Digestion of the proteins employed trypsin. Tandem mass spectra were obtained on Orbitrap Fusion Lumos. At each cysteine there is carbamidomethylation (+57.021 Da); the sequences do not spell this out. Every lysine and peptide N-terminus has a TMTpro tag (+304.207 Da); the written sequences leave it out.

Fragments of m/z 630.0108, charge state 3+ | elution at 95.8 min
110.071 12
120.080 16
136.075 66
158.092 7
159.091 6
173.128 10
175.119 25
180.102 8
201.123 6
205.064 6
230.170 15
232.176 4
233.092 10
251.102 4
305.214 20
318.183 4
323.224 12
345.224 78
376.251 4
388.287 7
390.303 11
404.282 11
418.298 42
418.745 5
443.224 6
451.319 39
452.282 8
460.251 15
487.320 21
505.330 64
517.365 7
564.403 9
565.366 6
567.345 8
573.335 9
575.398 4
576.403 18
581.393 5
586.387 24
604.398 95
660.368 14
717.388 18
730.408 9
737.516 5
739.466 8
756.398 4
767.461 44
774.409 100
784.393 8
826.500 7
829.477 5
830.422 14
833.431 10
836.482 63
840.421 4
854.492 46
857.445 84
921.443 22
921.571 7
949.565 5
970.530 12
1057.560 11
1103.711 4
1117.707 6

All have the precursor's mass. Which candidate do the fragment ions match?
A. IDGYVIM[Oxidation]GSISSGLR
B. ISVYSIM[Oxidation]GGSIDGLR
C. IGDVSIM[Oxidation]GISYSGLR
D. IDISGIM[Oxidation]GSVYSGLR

It is B, ISVYSIM[Oxidation]GGSIDGLR. Matched b and y ions by option: 3 for A, 13 for B, 3 for C and 3 for D.

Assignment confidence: confident
Assigned peaks: 175.119 -> y1, 345.224 -> y3, 460.251 -> y4, 573.335 -> y5, 660.368 -> y6, 717.388 -> y7, 774.409 -> y8, 921.443 -> y9, 418.298 -> b1, 505.330 -> b2, 604.398 -> b3, 767.461 -> b4, 854.492 -> b5, 158.092 -> y1-NH3, 443.224 -> y4-NH3, 756.398 -> y8-H2O, 857.445 -> y9-CH4SO, 970.530 -> y10-CH4SO, 1057.560 -> y11-CH4SO, 487.320 -> b2-H2O, 586.387 -> b3-H2O, 836.482 -> b5-H2O, 949.565 -> b6-H2O, 390.303 -> a1, 576.403 -> a3, 739.466 -> a4, 826.500 -> a5, 173.128 -> internal-SI-CO, 201.123 -> internal-SI, 205.064 -> internal-M[Oxidation]G, 233.092 -> internal-YS-H2O, 251.102 -> internal-YS, 136.075 -> immonium Y, 305.214 -> whole tag